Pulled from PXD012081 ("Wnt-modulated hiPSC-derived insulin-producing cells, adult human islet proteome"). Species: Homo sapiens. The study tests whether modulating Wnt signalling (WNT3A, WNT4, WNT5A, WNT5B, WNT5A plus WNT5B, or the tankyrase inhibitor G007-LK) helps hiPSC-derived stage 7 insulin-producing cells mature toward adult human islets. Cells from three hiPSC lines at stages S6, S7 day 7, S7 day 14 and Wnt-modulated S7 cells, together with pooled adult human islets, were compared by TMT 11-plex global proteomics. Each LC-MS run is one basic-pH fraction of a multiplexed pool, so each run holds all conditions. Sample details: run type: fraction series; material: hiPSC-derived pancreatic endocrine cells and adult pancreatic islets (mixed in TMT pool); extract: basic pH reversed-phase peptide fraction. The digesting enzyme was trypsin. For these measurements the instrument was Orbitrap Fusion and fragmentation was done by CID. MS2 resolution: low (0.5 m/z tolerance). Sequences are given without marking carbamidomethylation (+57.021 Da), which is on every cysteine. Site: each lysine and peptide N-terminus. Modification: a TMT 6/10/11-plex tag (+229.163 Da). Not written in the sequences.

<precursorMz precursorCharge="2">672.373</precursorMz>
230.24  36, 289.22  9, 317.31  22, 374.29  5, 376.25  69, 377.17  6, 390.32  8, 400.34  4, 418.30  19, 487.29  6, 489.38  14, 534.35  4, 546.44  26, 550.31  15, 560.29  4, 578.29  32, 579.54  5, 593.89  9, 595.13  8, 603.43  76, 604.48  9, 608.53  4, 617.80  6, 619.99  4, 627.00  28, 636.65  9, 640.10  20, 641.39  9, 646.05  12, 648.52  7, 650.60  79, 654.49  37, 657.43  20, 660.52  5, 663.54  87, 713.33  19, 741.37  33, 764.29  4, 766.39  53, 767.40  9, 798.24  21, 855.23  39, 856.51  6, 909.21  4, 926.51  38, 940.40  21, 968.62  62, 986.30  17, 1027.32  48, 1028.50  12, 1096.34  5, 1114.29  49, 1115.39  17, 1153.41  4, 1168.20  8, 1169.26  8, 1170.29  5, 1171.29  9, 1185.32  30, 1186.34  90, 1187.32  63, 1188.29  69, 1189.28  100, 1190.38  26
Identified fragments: 376.25 y1+, 489.38 y2+, 546.44 y3+, 603.43 y4+, 766.39 y5+, 926.51 y6+, 1027.32 y7+, 317.31 b1+, 418.30 b2+, 578.29 b3+, 741.37 b4+, 798.24 b5+, 855.23 b6+, 968.62 b7+, 400.34 b2-H2O+, 560.29 b3-H2O+, 289.22 a1+, 390.32 a2+, 550.31 a3+, 713.33 a4+, 940.40 a7+, 663.54 prec-H2O++, 377.17 y1+ isotope, 604.48 y4+ isotope, 767.40 y5+ isotope, 1028.50 y7+ isotope
Plausible peptides:
1. STCYGGIK - very high, 99%
Modifications: only the fixed ones; Chemical formula: C53[13C]8H100N12[15N]2O17S; Calculated mass: 1342.7321 Da; Share of listed intensity explained: 48%; Bonds covered: 7 of 7; From protein: Fibrillin-2 (FBN2, P35556); Position in protein: 704-711; Neutral mass: 1342.731 Da